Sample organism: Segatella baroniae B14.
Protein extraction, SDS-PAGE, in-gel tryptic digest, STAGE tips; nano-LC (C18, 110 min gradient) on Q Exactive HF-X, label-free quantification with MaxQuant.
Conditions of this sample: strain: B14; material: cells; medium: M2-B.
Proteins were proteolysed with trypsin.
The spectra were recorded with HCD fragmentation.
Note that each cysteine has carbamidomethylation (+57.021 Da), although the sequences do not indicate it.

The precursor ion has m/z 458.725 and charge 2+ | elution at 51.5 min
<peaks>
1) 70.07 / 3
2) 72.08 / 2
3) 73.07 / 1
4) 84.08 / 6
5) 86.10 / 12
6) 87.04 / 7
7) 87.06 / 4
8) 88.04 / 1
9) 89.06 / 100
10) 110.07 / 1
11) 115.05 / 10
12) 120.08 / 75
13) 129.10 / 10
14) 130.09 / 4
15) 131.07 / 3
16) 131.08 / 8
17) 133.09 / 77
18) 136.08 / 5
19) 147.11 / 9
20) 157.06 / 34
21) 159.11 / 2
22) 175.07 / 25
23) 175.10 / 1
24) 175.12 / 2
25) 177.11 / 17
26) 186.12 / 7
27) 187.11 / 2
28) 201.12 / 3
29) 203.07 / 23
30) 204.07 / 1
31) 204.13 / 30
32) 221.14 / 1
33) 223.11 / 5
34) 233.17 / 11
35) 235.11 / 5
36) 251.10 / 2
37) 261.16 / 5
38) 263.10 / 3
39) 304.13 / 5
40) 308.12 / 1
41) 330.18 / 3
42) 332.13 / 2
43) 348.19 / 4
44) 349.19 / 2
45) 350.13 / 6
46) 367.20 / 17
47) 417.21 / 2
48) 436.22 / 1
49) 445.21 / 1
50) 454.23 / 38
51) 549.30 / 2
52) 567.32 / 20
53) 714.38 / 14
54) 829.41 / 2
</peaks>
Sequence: SDFLSYGK
Estimated probability: 0.99
Also possible: nothing close
Elemental formula: C42H61N9O14
Monoisotopic mass: 915.4338 Da
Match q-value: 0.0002
Taxon: Segatella baroniae
Observed mass: 915.435 Da
Residues the ladder does not order: none
Labelled peaks: {"147.11": "y1", "204.13": "y2", "367.20": "y3", "454.23": "y4", "567.32": "y5", "714.38": "y6", "829.41": "y7", "203.07": "b2", "350.13": "b3", "129.10": "y1-H2O", "130.09": "y1-NH3", "186.12": "y2-H2O", "187.11": "y2-NH3", "349.19": "y3-H2O", "436.22": "y4-H2O", "549.30": "y5-H2O", "332.13": "b3-H2O", "445.21": "b4-H2O", "175.07": "a2", "201.12": "internal LS", "223.11": "internal SY-CO", "233.17": "internal FL-CO", "235.11": "internal DF-CO", "251.10": "internal SY", "261.16": "internal FL", "263.10": "internal DF", "308.12": "internal SYG", "330.18": "internal FLS-H2O", "348.19": "internal FLS", "84.08": "imm K-NH3", "86.10": "imm L/I", "88.04": "imm D", "120.08": "imm F", "136.08": "imm Y", "204.07": "b2 iso1"}